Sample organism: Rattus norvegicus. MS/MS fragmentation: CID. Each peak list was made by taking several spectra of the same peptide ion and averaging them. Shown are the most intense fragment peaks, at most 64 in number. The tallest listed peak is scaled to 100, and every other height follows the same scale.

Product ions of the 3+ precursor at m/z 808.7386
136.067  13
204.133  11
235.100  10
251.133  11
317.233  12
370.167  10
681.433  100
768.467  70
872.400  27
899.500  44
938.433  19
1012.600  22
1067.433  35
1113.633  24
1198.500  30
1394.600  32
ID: IHYTEMYEMLTLMSPPLGLGK (confidence 0.90)
Modifications: none; Elemental formula: C110H174N24O31S3; Calculated monoisotopic mass: 2423.1939 Da; Residues whose order the peaks leave open: I1-Y7, P15-G18, G20-K21
Assignments:
- 681.433: y(7)
- 768.467: y(8)
- 899.500: y(9)
- 1067.433: b(8)
- 1394.600: b(11)-H2O
- 1198.500: b(9)
- 872.400: b(14)(2+)
- 1113.633: y(11)
- 1012.600: y(10)
- 938.433: b(7)
- 317.233: y(3)
- 204.133: y(2)